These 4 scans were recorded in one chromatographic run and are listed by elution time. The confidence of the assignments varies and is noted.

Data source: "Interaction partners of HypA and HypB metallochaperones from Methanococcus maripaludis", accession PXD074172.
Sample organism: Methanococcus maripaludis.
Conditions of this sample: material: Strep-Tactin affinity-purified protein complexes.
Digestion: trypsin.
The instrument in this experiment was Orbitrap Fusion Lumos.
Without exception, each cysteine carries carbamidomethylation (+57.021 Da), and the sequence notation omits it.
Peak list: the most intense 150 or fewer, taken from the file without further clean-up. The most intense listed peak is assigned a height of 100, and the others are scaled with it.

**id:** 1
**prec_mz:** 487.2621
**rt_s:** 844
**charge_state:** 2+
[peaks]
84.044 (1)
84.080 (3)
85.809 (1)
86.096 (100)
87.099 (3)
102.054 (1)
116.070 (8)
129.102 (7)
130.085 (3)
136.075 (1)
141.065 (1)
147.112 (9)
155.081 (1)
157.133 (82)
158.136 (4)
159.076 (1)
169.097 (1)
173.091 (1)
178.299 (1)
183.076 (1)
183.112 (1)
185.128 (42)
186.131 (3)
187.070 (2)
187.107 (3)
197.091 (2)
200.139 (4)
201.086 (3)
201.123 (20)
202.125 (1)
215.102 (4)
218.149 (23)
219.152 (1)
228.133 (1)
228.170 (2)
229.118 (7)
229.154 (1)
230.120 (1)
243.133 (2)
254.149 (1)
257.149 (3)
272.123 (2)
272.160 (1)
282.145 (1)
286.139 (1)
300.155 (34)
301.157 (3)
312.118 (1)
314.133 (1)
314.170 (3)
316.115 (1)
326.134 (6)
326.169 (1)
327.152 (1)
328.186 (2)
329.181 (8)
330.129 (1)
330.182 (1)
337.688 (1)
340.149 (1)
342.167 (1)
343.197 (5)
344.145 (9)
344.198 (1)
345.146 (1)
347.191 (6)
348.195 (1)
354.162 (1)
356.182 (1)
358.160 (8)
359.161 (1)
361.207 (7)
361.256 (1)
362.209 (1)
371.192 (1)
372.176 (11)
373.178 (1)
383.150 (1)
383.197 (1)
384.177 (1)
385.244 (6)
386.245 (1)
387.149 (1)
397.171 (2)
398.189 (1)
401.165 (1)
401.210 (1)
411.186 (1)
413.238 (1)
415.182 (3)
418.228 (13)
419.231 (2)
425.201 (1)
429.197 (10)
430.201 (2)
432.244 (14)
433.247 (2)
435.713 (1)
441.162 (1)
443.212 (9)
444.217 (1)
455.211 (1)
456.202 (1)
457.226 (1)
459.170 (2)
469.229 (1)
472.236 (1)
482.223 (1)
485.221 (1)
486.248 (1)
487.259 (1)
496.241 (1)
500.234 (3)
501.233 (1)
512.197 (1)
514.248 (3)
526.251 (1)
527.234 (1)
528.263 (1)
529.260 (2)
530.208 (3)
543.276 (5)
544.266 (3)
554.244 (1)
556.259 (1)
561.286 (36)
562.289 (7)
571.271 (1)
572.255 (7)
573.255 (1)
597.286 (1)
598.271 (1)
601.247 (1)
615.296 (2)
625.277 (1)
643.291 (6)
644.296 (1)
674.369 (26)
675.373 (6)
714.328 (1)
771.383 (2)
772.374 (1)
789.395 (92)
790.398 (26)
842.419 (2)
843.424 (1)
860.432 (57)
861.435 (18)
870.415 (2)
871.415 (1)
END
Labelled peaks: 86.096 imm L/I; 789.395 y7; 157.133 a2; 860.432 y8; 185.128 b2; 561.286 y5; 300.155 b3; 674.369 y6; 790.398 y7 M+1; 218.149 y2; 201.123 y2-NH3; 861.435 y8 M+1; 418.228 y4; 372.176 internal-DIE[Methyl]; 443.212 internal-ADIE[Methyl]; 147.112 y1; 344.145 internal-E[Methyl]AE; 329.181 y3-H2O; 562.289 y5 M+1; 129.102 y1-H2O; 229.118 internal-DI; 326.134 internal-E[Methyl]AE-H2O; 347.191 y3; 675.373 y6 M+1; 385.244 a4; 543.276 y5-H2O; 215.102 internal-E[Methyl]A; 158.136 a2 M+1; 200.139 y2-H2O; 201.086 internal-AE; 301.157 b3 M+1; 130.085 y1-NH3; 84.080 imm K-NH3; 187.107 internal-E[Methyl]A-CO; 257.149 internal-IE[Methyl]; 87.099 imm L/I M+1; 415.182 internal-E[Methyl]AEA; 186.131 b2 M+1; 771.383 y7-H2O; 197.091 internal-E[Methyl]A-H2O; 187.070 internal-AD; 272.123 internal-AEA; 328.186 internal-IE[Methyl]A; 842.419 y8-H2O; 419.231 y4 M+1; 272.160 a3; 457.226 internal-IE[Methyl]AE; 373.178 internal-DIE[Methyl] M+1; 183.076 internal-AE-H2O; 229.154 internal-IE[Methyl]-CO; 219.152 y2 M+1; 772.374 y7-NH3; 487.259 precursor^2; 337.688 y6^2; 173.091 internal-AE-CO; 84.044 imm E-H2O; 348.195 y3 M+1; 202.125 y2-NH3 M+1; 413.238 b4; 444.217 internal-ADIE[Methyl] M+1; 345.146 internal-E[Methyl]AE M+1; 330.182 y3-H2O M+1; 159.076 internal-AD-CO; 843.424 y8-H2O M+1; 354.162 internal-DIE[Methyl]-H2O; 386.245 a4 M+1; 282.145 b3-H2O; 102.054 imm E; 230.120 internal-DI M+1
Ranking:
1. LADIE[Methyl]AEAK | uncertain
2. LADIEAE[Methyl]AK | uncertain
Too few site-determining ions to place the modification firmly.
Source protein: S-layer protein (slp, Q6M088) | Organism: Methanococcus maripaludis | Observed mass: 972.510 Da

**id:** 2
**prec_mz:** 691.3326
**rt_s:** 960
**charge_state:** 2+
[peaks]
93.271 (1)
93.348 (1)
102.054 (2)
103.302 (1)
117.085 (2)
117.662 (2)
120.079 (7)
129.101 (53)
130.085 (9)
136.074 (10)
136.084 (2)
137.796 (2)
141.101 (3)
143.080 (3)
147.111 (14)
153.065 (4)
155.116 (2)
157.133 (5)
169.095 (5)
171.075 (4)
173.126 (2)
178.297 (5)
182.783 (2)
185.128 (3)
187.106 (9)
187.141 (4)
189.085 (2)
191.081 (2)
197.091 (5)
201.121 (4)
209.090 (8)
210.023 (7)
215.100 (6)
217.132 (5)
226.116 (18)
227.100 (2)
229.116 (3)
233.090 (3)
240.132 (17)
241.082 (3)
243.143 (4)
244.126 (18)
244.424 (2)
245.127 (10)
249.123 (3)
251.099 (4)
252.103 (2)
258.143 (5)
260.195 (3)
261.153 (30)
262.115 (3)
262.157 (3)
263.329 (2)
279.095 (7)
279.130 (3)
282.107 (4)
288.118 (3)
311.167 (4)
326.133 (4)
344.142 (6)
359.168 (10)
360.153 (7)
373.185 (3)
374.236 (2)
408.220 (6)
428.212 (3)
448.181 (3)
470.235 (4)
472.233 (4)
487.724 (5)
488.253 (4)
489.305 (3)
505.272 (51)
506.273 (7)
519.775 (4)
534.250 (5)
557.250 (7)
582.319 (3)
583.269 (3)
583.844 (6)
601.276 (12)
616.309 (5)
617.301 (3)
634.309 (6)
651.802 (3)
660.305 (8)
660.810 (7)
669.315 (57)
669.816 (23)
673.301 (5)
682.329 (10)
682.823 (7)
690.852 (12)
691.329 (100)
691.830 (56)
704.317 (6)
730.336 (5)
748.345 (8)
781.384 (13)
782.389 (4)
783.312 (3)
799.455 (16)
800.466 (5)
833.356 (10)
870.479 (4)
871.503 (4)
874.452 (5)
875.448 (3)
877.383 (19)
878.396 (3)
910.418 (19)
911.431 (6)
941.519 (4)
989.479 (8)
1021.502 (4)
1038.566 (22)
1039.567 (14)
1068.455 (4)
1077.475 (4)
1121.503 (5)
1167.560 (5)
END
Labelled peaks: 691.329 precursor^2; 691.830 precursor^2 M+1; 129.101 y1-H2O; 505.272 y4; 261.153 y2; 910.418 y7; 877.383 b7; 244.126 y2-NH3; 147.111 y1; 781.384 y6; 601.276 b5; 359.168 internal-PFN; 682.329 precursor-H2O^2; 130.085 y1-NH3; 187.106 a2; 748.345 b6; 120.079 imm F; 506.273 y4 M+1; 215.100 b2; 344.142 b3; 634.309 y5; 408.220 y3; 616.309 y5-H2O; 197.091 b2-H2O; 534.250 internal-EKEF; 730.336 b6-H2O; 487.724 b8^2; 1121.503 b9; 1167.560 y9; 243.143 y2-H2O; 1021.502 y8-NH3; 782.389 y6 M+1; 326.133 b3-H2O; 472.233 b4; 262.157 y2 M+1; 583.269 b5-H2O; 102.054 imm E
Ranking:
1. [Delta:H(2)C(2)]-TSEKEFEPFNK | probable
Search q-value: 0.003 | Observed mass: 1380.651 Da

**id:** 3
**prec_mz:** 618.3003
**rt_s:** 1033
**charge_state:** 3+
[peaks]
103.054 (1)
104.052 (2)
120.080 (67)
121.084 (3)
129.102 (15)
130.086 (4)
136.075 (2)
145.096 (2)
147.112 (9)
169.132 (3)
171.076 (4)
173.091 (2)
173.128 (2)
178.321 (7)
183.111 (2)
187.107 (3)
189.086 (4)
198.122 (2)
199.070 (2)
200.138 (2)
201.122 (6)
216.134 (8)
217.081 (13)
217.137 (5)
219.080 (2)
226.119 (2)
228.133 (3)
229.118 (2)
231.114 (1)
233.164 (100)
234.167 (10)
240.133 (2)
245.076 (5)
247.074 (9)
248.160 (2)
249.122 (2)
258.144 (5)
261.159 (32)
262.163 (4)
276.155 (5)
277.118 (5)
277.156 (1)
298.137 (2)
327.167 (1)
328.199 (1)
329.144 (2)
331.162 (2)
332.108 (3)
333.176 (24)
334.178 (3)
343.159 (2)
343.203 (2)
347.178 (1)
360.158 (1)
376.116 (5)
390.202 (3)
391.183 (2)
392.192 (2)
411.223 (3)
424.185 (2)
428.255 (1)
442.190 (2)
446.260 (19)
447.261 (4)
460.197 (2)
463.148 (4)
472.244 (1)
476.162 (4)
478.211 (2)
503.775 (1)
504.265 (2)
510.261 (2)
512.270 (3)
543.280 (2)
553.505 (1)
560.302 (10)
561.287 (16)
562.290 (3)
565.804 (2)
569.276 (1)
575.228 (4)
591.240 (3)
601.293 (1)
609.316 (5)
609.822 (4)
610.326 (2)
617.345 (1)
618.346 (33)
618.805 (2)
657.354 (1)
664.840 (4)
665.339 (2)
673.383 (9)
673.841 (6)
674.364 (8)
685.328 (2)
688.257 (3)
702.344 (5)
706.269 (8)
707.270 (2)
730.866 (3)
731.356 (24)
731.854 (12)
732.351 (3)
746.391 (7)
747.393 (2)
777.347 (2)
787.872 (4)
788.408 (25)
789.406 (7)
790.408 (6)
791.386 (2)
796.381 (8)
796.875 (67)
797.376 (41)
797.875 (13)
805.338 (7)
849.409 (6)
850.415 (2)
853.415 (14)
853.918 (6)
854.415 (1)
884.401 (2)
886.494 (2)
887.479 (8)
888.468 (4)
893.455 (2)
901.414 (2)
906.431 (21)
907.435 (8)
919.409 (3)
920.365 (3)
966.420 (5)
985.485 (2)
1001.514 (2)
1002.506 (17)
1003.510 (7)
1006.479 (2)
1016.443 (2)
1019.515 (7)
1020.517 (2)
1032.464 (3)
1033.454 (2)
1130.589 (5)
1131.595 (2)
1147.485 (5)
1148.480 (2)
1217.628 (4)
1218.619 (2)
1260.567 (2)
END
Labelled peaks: 233.164 a2; 796.875 y14^2; 120.080 imm F; 797.376 y14^2 M+1; 261.159 b2; 788.408 y7; 731.356 y13^2; 333.176 y3; 446.260 y4; 1002.506 y9; 129.102 y1-H2O; 853.415 y15^2; 797.875 y14^2 M+2; 217.081 internal-ES; 731.854 y13^2 M+1; 234.167 a2 M+1; 560.302 y5; 147.112 y1; 247.074 internal-MD; 673.383 y6; 887.479 y8; 216.134 internal-SK; 1003.510 y9 M+1; 789.406 y7 M+1; 853.918 y15^2 M+1; 673.841 y12^2; 790.408 y7 M+2; 201.122 internal-N[Deamidated]I-CO; 609.316 y11^2; 245.076 internal-DE; 376.116 internal-MDE; 276.155 y2; 258.144 y2-H2O; 966.420 b8; 609.822 y11^2 M+1; 130.086 y1-NH3; 1217.628 y11; 787.872 y14-H2O^2; 189.086 internal-ES-CO; 664.840 y12-H2O^2; 447.261 y4 M+1; 463.148 internal-MDES; 262.163 b2 M+1; 121.084 imm F M+1; 732.351 y13^2 M+2; 228.133 internal-IN; 332.108 internal-DES; 334.178 y3 M+1; 343.159 internal-N[Deamidated]IN; 104.052 imm M; 199.070 internal-ES-H2O; 200.138 internal-IN-CO; 565.804 y10^2; 219.080 internal-MD-CO; 229.118 internal-N[Deamidated]I; 665.339 y12-H2O^2 M+1; 610.326 y11^2 M+2; 985.485 y9-NH3; 543.280 y5-NH3; 198.122 internal-SK-H2O; 331.162 internal-SKD; 854.415 y15^2 M+2; 277.156 y2 M+1; 360.158 internal-LMD; 569.276 y15^3
Ranking:
1. FLMDESKDVN[Deamidated]INIGEK | uncertain
2. FLMDESKDVNIN[Deamidated]IGEK | uncertain
Too few site-determining ions to place the modification firmly.
Source protein: S-layer protein (slp, Q6M088) | Organism: Methanococcus maripaludis | Observed mass: 1851.879 Da

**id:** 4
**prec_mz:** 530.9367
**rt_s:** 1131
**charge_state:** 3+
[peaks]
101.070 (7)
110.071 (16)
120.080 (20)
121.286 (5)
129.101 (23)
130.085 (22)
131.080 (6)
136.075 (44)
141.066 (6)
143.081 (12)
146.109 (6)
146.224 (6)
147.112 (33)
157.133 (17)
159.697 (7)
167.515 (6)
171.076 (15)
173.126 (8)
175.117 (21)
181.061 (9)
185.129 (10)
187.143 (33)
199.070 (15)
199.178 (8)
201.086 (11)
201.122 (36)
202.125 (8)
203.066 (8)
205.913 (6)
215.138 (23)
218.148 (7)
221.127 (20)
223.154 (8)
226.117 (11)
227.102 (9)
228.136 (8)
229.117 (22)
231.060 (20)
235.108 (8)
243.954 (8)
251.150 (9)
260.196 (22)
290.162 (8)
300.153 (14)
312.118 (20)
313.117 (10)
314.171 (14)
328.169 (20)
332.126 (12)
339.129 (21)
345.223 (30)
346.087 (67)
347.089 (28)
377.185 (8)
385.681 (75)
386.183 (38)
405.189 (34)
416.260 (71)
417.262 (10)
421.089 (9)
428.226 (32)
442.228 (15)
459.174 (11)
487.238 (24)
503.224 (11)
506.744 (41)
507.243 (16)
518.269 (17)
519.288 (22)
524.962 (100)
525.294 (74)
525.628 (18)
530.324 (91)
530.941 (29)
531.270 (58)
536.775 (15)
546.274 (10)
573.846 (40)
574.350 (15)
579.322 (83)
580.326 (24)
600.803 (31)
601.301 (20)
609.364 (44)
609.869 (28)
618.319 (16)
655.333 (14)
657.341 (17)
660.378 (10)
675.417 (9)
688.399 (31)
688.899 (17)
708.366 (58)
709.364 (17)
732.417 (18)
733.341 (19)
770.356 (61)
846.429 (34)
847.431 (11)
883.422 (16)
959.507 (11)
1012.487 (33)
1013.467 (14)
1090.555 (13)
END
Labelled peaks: 579.322 y5; 385.681 b7^2; 416.260 y4; 770.356 b7; 708.366 y6; 136.075 imm Y; 506.744 b9^2; 386.183 b7^2 M+1; 405.189 b4; 1012.487 b9; 345.223 y3; 530.941 precursor^3; 580.326 y5 M+1; 175.117 y1; 328.169 b6^2; 709.364 y6 M+1; 518.269 b5; 507.243 b9^2 M+1; 110.071 imm H; 442.228 b8^2; 655.333 b6; 417.262 y4 M+1; 290.162 y5^2
Ranking:
1. GD[Dehydrated]IHLHDLEYAAVR | probable
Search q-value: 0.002 | Observed mass: 1589.788 Da